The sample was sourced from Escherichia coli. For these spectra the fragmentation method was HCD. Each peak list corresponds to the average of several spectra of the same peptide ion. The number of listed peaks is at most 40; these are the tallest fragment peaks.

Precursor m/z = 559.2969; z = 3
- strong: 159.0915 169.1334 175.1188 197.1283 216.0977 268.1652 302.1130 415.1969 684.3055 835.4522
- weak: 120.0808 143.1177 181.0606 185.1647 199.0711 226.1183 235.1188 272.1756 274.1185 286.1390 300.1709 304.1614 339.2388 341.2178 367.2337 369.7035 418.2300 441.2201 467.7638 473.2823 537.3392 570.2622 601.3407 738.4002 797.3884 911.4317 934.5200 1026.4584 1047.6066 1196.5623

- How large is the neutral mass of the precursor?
  The neutral mass is 1674.869 Da, from (m/z − 1.00728) × 3.

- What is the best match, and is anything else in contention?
  PVAVLGIDNINEHER, 99%

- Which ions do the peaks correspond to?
  169.1334 a2 | 175.1188 y1 | 197.1283 b2 | 268.1652 b3 | 286.1390 internal-GID | 304.1614 y2 | 339.2388 a4 | 341.2178 internal-AVLG | 367.2337 b4 | 441.2201 y3 | 537.3392 b6 | 570.2622 y4 | 684.3055 y5 | 797.3884 y6 | 911.4317 y7 | 1026.4584 y8 | 1196.5623 y10

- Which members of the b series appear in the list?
  b2, b3, b4 and b6.

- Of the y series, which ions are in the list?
  y1, y2, y3, y4, y5, y6, y7, y8 and y10.

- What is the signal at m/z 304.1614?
  m/z 304.1614: y2, the last 2 residues (ER), charge 1+.